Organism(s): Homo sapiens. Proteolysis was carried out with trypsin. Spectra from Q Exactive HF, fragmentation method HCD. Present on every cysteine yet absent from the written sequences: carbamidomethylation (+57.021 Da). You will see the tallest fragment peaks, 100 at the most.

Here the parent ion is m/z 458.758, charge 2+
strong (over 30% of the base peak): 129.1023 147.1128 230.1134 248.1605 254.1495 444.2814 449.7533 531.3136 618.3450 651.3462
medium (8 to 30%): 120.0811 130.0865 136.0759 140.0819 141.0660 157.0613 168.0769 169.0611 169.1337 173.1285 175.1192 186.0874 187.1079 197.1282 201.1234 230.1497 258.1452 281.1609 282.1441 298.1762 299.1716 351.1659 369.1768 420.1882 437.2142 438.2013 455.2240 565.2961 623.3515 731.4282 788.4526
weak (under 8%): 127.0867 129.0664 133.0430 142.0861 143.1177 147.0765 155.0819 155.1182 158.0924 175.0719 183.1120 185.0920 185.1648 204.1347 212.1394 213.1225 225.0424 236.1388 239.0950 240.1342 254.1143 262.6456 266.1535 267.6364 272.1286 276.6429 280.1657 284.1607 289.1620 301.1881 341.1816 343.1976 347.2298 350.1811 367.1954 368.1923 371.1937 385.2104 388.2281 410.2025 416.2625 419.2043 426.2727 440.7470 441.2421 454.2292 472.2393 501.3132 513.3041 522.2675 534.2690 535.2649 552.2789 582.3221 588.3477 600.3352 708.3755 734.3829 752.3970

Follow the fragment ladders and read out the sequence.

Charge 2+ and m/z 458.758 put the neutral mass of the precursor at 915.501 Da.

For the y series, read from the C-terminus and start from water plus a proton (19.018):
y1 147.1128: +128.0950 = K
y2 248.1605: +101.0477 = T
y3 347.2298: +99.0693 = V
y4 444.2814: +97.0516 = P
y5 531.3136: +87.0322 = S
y6 618.3450: +87.0314 = S
y7 731.4282: +113.0832 = L/I
y8 788.4526: +57.0244 = G
From the final y ion to the full peptide (MH+): 128.06 = Q

Reading the b ions from the N-terminus, with a proton (1.007) as the start:
b2 186.0874: +185.0801 = a gap that could be A + N, or G + Q
b3 299.1716: +113.0842 = L/I

The matching peptide is QGLSSPVTK; 915.503 Da is its calculated mass. These steps cannot tell L from I.

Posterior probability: 99%
Interpreted peaks:
- y1-H2O, 129.10
- y1-NH3, 130.09
- internal SS-CO, 147.08
- y1, 147.11
- internal SS-H2O, 157.06
- a2, 158.09
- b2-H2O, 168.08
- b2-NH3, 169.06
- internal PV-CO, 169.13
- internal LS-CO, 173.13
- internal SS, 175.07
- internal LS-H2O, 183.11
- internal SP, 185.09
- b2, 186.09
- internal PV, 197.13
- internal LS, 201.12
- y2-H2O, 230.15
- internal GLS-H2O, 240.13
- y2, 248.16
- internal GLS, 258.15
- internal PVT-H2O, 280.17
- b3-H2O, 281.16
- b3-NH3, 282.14
- internal SPV, 284.16
- internal PVT, 298.18
- b3, 299.17
- y3, 347.23
- b4-H2O, 368.19
- b4-NH3, 369.18
- internal SSPV, 371.19
- internal LSSP, 385.21
- y4-H2O, 426.27
- y4, 444.28
- p-H2O++, 449.75
- b5-H2O, 455.22
- y5-H2O, 513.30
- y5, 531.31
- b6-H2O, 552.28
- y6-H2O, 600.34
- y6, 618.35
- b7-H2O, 651.35
- y7, 731.43
- b8-H2O, 752.40
- y8, 788.45